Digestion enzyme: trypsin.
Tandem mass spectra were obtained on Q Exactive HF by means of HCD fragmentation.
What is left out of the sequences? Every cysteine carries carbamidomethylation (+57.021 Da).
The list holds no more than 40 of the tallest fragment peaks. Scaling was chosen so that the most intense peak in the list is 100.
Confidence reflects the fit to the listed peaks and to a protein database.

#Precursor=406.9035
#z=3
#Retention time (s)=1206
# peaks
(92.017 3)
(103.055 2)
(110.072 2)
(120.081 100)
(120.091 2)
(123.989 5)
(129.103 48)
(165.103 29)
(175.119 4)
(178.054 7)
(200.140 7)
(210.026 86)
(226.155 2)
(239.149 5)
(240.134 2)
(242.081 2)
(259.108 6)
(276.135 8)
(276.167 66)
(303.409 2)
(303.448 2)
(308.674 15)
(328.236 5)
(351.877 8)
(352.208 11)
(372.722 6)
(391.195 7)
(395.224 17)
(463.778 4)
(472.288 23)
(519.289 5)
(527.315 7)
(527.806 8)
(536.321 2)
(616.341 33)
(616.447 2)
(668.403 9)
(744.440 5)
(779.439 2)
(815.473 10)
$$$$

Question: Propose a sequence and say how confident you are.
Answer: FQKAKPKDTR
How sure: 0.99

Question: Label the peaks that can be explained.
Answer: 175.119 y1; 276.167 y2; 391.195 y3; 519.289 y4; 616.341 y5; 308.674 y5++; 744.440 y6; 372.722 y6++; 815.473 y7; 472.288 y8++; 536.321 y9++; 276.135 b2; 463.778 y8-NH3++; 527.315 y9-H2O++; 527.806 y9-NH3++; 259.108 b2-NH3; 200.140 internal KA; 226.155 internal KP; 328.236 internal KAK; 120.081 Imm-F